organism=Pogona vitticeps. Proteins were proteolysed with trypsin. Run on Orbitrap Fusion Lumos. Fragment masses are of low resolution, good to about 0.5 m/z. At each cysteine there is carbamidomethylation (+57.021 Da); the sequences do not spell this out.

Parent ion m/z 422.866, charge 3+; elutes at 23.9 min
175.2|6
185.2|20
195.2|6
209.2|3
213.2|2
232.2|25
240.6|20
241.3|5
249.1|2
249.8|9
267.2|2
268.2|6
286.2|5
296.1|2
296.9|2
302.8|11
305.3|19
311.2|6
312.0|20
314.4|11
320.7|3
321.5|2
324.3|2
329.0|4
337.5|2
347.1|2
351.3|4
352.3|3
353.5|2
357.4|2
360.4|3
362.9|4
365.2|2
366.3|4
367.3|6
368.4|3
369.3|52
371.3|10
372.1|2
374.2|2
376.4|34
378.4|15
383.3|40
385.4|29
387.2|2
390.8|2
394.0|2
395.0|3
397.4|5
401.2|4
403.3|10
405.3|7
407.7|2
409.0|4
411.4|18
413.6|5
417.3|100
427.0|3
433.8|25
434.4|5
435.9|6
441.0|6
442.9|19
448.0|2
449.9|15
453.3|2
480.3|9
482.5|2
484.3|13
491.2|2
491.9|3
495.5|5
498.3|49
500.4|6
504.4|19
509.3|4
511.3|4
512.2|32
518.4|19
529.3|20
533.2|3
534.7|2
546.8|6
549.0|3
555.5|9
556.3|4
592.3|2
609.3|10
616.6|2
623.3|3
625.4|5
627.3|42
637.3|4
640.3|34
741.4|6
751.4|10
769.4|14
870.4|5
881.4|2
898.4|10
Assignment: (pyro)-QRDEKEEHGR
Match confidence: confident, 99%
Chemical formula: C50H79N19O20; Intensity explained: 66%; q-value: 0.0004; From protein: Heterogeneous nuclear ribonucleoprotein U-like protein 2 isoform X1 (HNRNPUL2, A0ABM5F445); Measured neutral mass: 1265.576 Da
Identified fragments: y(1) (175.2), y(3)++ (185.2), y(2) (232.2), y(4)++ (249.8), b(2) (268.2), y(5)-H2O++ (305.3), y(5)++ (314.4), b(5)++ (320.7), y(3) (369.3), b(6)-H2O++ (376.4), y(6)++ (378.4), b(3) (383.3), b(6)++ (385.4), p-H2O+++ (417.3), y(7)-H2O++ (433.8), y(7)++ (442.9), b(7)++ (449.9), y(4)-H2O (480.3), a(4) (484.3), y(4) (498.3), b(4) (512.2), b(8)++ (518.4), y(5)-H2O (609.3), y(5) (627.3), b(5) (640.3), b(6)-H2O (751.4), b(6) (769.4), b(7) (898.4)